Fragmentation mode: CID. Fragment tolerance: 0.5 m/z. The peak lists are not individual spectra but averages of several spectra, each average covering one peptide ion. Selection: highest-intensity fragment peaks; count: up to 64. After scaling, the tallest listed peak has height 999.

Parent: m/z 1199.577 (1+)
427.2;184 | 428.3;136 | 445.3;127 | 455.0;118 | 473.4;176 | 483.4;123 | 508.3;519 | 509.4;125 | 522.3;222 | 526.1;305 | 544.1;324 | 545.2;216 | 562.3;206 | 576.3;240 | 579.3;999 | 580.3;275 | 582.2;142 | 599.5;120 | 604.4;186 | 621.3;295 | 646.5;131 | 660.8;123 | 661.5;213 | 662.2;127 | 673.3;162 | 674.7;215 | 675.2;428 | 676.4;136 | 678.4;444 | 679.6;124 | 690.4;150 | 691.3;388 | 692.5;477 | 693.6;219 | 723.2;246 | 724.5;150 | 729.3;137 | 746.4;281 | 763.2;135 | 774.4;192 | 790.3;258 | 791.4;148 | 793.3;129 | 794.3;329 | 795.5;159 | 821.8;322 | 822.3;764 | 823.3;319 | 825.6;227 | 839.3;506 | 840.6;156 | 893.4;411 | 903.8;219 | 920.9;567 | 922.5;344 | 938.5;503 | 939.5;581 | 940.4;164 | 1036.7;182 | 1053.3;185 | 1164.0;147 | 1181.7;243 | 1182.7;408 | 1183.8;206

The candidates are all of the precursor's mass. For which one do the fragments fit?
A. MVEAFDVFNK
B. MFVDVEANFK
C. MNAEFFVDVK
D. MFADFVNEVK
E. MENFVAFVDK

Option E, MENFVAFVDK. Matching b and y ions: 4 for A, 2 for B, 2 for C, 2 for D and 11 for E.

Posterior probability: 99%
Ions assigned: [(579.3, "y5"), (939.5, "y8"), (508.3, "y4"), (839.3, "b7"), (938.5, "b8"), (678.4, "y6"), (922.5, "y8-NH3"), (621.3, "b5"), (580.3, "y5 13C"), (522.3, "b4"), (562.3, "y5-NH3"), (940.4, "y8 13C"), (509.4, "y4 13C"), (679.6, "y6 13C")]